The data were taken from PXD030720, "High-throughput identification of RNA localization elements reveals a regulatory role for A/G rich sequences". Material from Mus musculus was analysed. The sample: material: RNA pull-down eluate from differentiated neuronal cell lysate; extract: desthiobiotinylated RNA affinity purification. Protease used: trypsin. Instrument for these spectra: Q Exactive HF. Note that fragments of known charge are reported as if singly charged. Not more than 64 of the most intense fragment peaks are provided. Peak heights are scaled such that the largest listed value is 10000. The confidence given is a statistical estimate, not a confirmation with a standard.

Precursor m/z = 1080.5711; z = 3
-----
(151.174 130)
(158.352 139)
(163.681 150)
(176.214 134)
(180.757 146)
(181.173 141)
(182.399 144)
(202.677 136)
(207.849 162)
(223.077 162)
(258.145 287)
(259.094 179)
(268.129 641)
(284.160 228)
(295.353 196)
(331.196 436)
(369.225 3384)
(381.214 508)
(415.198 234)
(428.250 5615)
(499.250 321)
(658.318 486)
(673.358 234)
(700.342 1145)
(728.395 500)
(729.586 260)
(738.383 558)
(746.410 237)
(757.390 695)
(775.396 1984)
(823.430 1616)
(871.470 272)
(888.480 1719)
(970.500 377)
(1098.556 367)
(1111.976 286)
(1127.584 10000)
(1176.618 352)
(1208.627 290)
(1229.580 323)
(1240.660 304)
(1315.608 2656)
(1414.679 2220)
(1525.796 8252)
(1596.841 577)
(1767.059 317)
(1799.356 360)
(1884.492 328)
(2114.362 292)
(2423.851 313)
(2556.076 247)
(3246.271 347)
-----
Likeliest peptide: DVGFGSLVLPSGSVAGSLAPSTLPAGNVFNPPSK, 60% / something else, 40%
Observed mass: 3238.691 Da
Labelled peaks:
258.145,int(GSL)
331.196,y(3)
428.250,y(4)
499.250,int(PSGSVA)
658.318,b(7)-H2O
757.390,b(8)-H2O
775.396,b(8)
888.480,b(9)
1127.584,y(11)
1176.618,y(25)²⁺
1240.660,y(12)
1525.796,y(15)
1596.841,y(16)